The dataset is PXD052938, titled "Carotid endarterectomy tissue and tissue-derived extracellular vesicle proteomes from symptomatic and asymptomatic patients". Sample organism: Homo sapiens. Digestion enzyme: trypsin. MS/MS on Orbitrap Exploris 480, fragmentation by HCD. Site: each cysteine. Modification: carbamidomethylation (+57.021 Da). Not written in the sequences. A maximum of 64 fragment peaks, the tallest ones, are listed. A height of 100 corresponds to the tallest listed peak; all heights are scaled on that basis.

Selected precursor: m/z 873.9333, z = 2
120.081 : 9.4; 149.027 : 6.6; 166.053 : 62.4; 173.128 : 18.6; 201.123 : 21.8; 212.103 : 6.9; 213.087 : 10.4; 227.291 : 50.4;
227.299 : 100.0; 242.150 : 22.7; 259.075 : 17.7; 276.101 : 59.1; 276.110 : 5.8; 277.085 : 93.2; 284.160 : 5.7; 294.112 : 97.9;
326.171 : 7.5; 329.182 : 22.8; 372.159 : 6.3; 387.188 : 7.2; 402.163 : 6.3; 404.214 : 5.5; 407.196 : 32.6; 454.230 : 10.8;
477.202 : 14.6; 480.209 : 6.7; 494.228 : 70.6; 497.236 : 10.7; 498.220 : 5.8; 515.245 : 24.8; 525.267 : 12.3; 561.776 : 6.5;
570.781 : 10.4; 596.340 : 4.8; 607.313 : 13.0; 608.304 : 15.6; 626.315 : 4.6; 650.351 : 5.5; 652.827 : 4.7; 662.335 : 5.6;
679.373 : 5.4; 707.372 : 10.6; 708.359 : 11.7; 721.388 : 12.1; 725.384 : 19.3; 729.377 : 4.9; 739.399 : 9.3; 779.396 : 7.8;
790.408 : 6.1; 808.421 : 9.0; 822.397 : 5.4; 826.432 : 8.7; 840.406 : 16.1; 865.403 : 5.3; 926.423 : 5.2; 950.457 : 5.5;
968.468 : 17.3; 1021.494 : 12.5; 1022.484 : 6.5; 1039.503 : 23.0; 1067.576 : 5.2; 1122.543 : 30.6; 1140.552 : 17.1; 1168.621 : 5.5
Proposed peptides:
#1 LGTDQPLDQATISLQM[+15.9949] (prob. 99%)
Modifications: oxidation on M16
Chemical formula: C73H123N19O28S
Calculated monoisotopic mass: 1745.8506 Da
Explained intensity: 69%
Backbone bonds with an ion: 11 of 15
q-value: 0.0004
Source protein: Calponin-1 (CNN1, P51911)
Residues: 193-208
Organism: Homo sapiens
Peptide ends: one end was not made by the enzyme
Ions assigned:
166.053: y(1)
294.112: y(2)
407.196: y(3)
494.228: y(4)
607.313: y(5)
708.359: y(6)
779.396: y(7)
1022.484: y(9)
387.188: b(4)
515.245: b(5)
725.384: b(7)
840.406: b(8)
968.468: b(9)
1039.503: b(10)
1140.552: b(11)
276.101: y(2)-H2O
277.085: y(2)-NH3
477.202: y(4)-NH3
1168.621: y(11)-CH4SO
497.236: b(5)-H2O
498.220: b(5)-NH3
707.372: b(7)-H2O
822.397: b(8)-H2O
950.457: b(9)-H2O
1021.494: b(10)-H2O
1122.543: b(11)-H2O
173.128: internal IS-CO
201.123: internal IS
242.150: internal LQ
326.171: internal PLD
329.182: internal SLQ
402.163: internal GTDQ
454.230: internal DQPL
525.267: internal PLDQA
626.315: internal PLDQAT